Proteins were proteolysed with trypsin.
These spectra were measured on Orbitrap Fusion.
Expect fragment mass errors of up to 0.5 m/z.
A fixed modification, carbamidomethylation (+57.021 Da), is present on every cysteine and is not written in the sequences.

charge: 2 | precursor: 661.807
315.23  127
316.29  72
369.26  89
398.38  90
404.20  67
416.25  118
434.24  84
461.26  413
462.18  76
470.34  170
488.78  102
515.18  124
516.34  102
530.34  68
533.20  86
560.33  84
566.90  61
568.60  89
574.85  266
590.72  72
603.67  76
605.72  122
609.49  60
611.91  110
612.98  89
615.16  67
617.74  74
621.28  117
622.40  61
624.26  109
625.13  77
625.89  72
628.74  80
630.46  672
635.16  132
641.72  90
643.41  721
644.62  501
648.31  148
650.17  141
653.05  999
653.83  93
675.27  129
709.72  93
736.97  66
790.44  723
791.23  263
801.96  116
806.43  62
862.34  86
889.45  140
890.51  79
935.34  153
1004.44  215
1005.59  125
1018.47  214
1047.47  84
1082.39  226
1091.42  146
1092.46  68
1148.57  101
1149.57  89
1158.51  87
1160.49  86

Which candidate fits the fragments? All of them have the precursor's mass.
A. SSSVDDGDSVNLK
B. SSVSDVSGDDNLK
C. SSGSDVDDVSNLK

Option C. Count of matched b and y ions: 5 for A, 3 for B and 13 for C.

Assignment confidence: 0.99
Fragment assignments:
| m/z | ion |
|---|---|
| 416.25 | b(5)-H2O+ |
| 434.24 | b(5)+ |
| 461.26 | y(4)+ |
| 462.18 | y(4)+ isotope |
| 515.18 | b(6)-H2O+ |
| 533.20 | b(6)+ |
| 560.33 | y(5)+ |
| 574.85 | y(11)++ |
| 609.49 | y(12)-H2O++ |
| 648.31 | b(7)+ |
| 653.05 | prec-H2O++ |
| 675.27 | y(6)+ |
| 790.44 | y(7)+ |
| 862.34 | b(9)+ |
| 889.45 | y(8)+ |
| 890.51 | y(8)+ isotope |
| 1004.44 | y(9)+ |
| 1005.59 | y(9)+ isotope |
| 1091.42 | y(10)+ |
| 1092.46 | y(10)+ isotope |
| 1148.57 | y(11)+ |
| 1149.57 | y(11)+ isotope |
| 1158.51 | b(12)-H2O+ |